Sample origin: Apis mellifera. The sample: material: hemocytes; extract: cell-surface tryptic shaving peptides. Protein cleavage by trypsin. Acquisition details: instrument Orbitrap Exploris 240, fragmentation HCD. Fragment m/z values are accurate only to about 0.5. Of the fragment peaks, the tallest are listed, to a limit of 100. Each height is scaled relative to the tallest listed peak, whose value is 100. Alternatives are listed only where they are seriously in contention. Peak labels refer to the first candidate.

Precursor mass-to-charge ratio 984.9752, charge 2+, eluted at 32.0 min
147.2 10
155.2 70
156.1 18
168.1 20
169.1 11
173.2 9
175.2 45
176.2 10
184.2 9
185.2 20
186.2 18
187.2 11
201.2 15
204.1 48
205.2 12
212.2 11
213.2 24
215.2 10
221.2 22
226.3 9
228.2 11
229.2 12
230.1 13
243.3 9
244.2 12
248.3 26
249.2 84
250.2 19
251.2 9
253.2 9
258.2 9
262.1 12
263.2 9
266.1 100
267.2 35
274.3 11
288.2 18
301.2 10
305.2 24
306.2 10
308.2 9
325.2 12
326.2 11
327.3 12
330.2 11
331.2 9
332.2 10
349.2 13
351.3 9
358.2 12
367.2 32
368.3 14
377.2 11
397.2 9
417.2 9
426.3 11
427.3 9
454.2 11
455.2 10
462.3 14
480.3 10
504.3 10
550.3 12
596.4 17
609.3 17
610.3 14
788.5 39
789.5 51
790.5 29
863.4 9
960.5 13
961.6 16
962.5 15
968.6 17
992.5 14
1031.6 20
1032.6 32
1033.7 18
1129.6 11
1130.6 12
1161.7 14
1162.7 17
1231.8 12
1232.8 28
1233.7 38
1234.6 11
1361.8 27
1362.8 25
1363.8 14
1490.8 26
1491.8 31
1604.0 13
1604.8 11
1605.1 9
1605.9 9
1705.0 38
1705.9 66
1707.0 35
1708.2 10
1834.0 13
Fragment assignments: 175.2 is y1 | 288.2 is y2 | 788.5 is y7 | 960.5 is y9 | 1031.6 is y10 | 1231.8 is y12 | 266.1 is b2 | 367.2 is b3 | 480.3 is b4 | 609.3 is b5 | 248.3 is b2-H2O | 249.2 is b2-NH3 | 349.2 is b3-H2O | 462.3 is b4-H2O | 992.5 is b9-NH3
Likeliest peptide: HQTLEEAEAGDQMGALLR - very strong
Molecular formula: C81H133N25O30S
Error: -0.6 ppm
Bond coverage: 10 of 17
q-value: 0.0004
Protein match: Elongation factor Tu (408328, A0A7M7R6B3)
Organism: Apis mellifera
Observed mass: 1967.936 Da
Termini: one end was not made by the enzyme